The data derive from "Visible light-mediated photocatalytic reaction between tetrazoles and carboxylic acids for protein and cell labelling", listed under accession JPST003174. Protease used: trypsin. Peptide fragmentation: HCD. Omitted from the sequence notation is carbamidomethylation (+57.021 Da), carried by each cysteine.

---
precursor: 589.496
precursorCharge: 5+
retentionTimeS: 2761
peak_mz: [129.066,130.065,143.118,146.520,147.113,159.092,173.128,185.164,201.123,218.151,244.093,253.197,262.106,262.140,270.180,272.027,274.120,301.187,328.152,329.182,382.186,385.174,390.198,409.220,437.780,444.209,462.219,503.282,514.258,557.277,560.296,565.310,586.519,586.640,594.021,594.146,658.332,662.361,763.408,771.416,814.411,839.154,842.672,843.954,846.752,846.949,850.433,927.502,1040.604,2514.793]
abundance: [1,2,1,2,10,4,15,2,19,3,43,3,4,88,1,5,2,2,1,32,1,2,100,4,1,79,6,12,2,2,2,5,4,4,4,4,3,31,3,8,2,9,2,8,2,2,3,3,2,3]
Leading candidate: KNGAWTLVGIVSWGSSTCSTSTPGVYAR picked at isotope +1
How sure: 90%
Formula: C129H200N36O41S
Bonds covered: 9 of 27
Neutral mass: 2942.444 Da (M+1 peak)
Order not shown by the fragments: K1-W5, V8-G9, I10-T20, G24-V25, Y26-R28
Fragment matches:
y3 +YAR 409.220
y5 +GV 565.310
y6 +P 662.361
y7 +T 763.408
y8 +S 850.433
b5 557.277
b6 +T 658.332
b7 +L 771.416
b9 +VG 927.502
imm(W) 159.092